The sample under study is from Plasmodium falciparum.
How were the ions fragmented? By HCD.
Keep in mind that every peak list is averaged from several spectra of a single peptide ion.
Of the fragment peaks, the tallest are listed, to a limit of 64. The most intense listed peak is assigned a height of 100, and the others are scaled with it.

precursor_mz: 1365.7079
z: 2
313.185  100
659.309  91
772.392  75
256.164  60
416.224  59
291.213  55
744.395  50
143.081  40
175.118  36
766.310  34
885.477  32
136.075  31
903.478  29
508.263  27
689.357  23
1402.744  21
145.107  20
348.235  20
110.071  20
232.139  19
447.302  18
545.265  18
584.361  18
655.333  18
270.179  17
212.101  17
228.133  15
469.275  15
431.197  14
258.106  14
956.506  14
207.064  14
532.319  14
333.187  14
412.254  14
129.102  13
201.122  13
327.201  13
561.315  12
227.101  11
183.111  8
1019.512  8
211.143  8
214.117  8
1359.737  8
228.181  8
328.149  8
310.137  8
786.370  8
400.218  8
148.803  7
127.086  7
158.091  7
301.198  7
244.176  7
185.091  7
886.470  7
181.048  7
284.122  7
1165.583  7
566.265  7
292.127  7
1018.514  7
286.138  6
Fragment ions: {"b5": 659.309, "b6": 772.392, "b3": 416.224, "y1": 291.213, "a6": 744.395, "b7": 885.477, "Y immonium": 136.075, "y3": 508.263, "whole tag": 145.107, "y2": 348.235, "b4": 545.265, "y4": 655.333, "b8": 956.506, "internal NLIA": 412.254, "y5": 786.370, "b2": 301.198, "b1": 244.176, "b7 13C": 886.470}
First choice: (+144.10)-VGDENLIAPLISLSQSYMFC(+57.02)GK(+144.10) - very high
Modified residues: an iTRAQ 4-plex tag on the N-terminus, carbamidomethylation on C20 and an iTRAQ 4-plex tag on K22 | Monoisotopic mass: 2729.4012 Da | Matched intensity: 42% | Backbone bonds with an ion: 13 of 21 | Order taken from the database: P9-Y17